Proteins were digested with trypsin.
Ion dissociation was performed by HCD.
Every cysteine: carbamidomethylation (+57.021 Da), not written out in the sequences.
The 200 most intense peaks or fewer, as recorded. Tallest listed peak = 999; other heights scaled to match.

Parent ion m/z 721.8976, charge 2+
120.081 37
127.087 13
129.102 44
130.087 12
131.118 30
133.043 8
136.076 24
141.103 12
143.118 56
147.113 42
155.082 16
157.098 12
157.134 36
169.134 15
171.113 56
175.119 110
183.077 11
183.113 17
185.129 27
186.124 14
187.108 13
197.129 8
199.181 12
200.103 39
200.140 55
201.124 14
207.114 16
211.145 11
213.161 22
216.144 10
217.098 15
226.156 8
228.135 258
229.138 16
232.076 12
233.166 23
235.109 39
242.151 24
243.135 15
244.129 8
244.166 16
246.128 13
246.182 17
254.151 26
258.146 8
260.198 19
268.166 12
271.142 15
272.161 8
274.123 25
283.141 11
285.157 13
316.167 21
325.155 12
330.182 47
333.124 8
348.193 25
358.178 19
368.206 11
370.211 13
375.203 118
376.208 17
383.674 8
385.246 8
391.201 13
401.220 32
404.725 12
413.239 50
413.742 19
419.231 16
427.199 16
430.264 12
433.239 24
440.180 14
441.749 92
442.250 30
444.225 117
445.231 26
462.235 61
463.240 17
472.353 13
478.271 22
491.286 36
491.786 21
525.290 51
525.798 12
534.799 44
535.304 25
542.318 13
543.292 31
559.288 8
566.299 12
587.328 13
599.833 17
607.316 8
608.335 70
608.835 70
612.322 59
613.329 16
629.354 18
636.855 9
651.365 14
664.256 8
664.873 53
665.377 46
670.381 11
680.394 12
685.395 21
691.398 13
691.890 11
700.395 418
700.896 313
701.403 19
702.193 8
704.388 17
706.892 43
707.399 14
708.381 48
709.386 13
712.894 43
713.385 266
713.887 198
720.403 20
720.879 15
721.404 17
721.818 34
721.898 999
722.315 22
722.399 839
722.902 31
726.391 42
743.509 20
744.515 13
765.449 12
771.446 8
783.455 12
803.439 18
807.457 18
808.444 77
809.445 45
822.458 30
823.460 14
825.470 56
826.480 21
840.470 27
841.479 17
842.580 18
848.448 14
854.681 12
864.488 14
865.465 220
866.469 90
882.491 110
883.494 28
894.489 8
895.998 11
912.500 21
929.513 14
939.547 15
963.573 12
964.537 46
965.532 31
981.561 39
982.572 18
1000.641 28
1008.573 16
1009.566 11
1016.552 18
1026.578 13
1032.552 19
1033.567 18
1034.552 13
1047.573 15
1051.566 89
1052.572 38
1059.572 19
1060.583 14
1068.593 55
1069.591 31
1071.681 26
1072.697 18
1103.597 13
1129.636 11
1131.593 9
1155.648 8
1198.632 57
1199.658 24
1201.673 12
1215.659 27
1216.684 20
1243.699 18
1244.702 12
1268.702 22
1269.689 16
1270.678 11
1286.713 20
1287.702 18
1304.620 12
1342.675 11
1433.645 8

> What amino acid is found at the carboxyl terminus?
Arginine (R)

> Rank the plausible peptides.
(+43.01)-AIFSVGPVSPNRR
Match confidence: 0.99
Other candidates: nothing close

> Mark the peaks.
721.898 (p++); 722.399 (p++ isotope); 713.385 (p-NH3++); 228.135 (b2+); 865.465 (y8-NH3+); 713.887 (p-NH3++ isotope); 375.203 (b3+); 444.225 (b4-H2O+); 882.491 (y8+); 175.119 (y1+); 441.749 (y8++); 866.469 (y8-NH3+ isotope); 1051.566 (y10-NH3+); 808.444 (y7-NH3+); 608.335 (y11++); 608.835 (y11++ isotope); 462.235 (b4+); 612.322 (y5-NH3+); 1198.632 (y11-NH3+); 825.470 (y7+); 200.140 (a2+); 1068.593 (y10+); 664.873 (y12++); 525.290 (y4-NH3+); 413.239 (y7++); 330.182 (int IFS-H2O); 964.537 (y9-NH3+); 665.377 (y12++ isotope); 809.445 (y7-NH3+ isotope); 129.102 (int VG-CO); 534.799 (y10++); 712.894 (p-H2O++); 981.561 (y9+); 235.109 (int FS); 1052.572 (y10-NH3+ isotope); 120.081 (Imm-F); 491.286 (y9++); 1069.591 (y10+ isotope); 965.532 (y9-NH3+ isotope); 543.292 (b5-H2O+); 722.902 (p++ 2nd isotope); 442.250 (y8++ isotope); 883.494 (y8+ isotope); 1215.659 (y11+); 445.231 (b4-H2O+ isotope); 254.151 (int VGP); 348.193 (int IFS); 535.304 (y10++ isotope); 433.239 (y8-NH3++); 491.786 (y9++ isotope); 826.480 (y7+ isotope); 413.742 (y7++ isotope); 982.572 (y9+ isotope); 807.457 (y7-H2O+); 629.354 (y5+); 463.240 (b4+ isotope); 376.208 (b3+ isotope); 613.329 (y5-NH3+ isotope); 207.114 (int FS-CO); 155.082 (int GP); 229.138 (b2+ isotope); 217.098 (int FS-H2O); 169.134 (int PV-CO); 864.488 (y8-H2O+); 391.201 (int FSVG); 542.318 (y4+); 127.087 (int GP-CO); 187.108 (int SV); 404.725 (y7-NH3++); 157.098 (int VG); 368.206 (int PNR); 197.129 (int PV); 244.129 (int SVG)

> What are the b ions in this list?
b2, b3 and b4.

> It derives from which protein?
Leukocyte immunoglobulin-like receptor subfamily B member 2 (LILRB2, Q8N423), residues 179 to 191.